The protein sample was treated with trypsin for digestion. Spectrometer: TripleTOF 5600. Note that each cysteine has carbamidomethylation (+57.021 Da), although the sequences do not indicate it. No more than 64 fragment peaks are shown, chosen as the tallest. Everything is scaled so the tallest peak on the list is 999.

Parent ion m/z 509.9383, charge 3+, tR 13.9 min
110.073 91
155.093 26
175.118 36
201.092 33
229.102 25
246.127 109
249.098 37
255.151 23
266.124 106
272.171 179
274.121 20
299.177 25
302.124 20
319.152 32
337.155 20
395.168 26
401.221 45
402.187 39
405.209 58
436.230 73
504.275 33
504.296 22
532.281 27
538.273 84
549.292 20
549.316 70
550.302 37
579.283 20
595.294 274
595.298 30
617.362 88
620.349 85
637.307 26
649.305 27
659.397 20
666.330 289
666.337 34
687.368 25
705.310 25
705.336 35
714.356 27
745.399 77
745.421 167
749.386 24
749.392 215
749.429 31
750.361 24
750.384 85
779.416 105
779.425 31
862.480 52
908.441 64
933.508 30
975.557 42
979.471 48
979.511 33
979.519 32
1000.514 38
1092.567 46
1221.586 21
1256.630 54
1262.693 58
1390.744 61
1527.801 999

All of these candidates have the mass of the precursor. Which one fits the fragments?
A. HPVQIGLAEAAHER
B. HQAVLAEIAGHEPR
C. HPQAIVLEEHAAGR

Choice B, HQAVLAEIAGHEPR. The number of matched b and y ions is 3 for A, 20 for B and 2 for C.

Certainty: 99%
Labelled peaks: 1527.80 = precursor; 666.33 = y(6); 595.29 = y(5); 749.39 = b(7); 272.17 = y(2); 266.12 = b(2); 779.42 = y(7); 110.07 = imm H; 620.35 = b(6); 538.27 = y(4); 436.23 = b(4); 549.32 = b(5); 908.44 = y(8); 1390.74 = y(13); 1262.69 = y(12); 1256.63 = b(12); 862.48 = b(8); 1092.57 = y(10); 401.22 = y(3); 249.10 = b(2)-NH3; 175.12 = y(1); 979.51 = y(9); 319.15 = b(3)-H2O; 933.51 = b(9); 532.28 = b(5)-NH3; 649.31 = y(6)-NH3; 395.17 = AGHE internal; 687.37 = y(13)-NH3++